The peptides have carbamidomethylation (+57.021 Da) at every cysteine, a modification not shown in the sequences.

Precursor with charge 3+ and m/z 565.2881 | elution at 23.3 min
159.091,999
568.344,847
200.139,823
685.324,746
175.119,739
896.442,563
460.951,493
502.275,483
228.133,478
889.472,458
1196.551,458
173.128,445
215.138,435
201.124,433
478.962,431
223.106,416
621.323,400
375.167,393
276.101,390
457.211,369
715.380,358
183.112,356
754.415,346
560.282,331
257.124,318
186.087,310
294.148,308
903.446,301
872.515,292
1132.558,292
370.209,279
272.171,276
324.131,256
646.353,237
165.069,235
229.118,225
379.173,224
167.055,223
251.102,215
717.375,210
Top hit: AANIKPDADIDIYM[Oxidation]K
Match confidence: 99%
Theoretical neutral mass: 1692.8393 Da
Precursor mass error: +1.9 ppm
Share of listed intensity explained: 23%
Cleavages seen: 7 of 14
Order taken from the database: A1-N3, P6-D9, D11-I12, M14-K15
Fragment assignments: y2 294.148; y3 457.211; y5 685.324; y10 1196.551; b3 257.124; b4 370.209; b9 896.442; y5-CH4SO 621.323; y10-CH4SO 1132.558

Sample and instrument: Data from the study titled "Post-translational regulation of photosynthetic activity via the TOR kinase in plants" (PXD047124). Organism: Nicotiana benthamiana. Recorded for this sample: material: leaf; treatment: biotin labelling; time: 2 h; extract: streptavidin enrichment of biotinylated proteins. Digestion: trypsin. For these measurements the instrument was Q Exactive and fragmentation was done by HCD.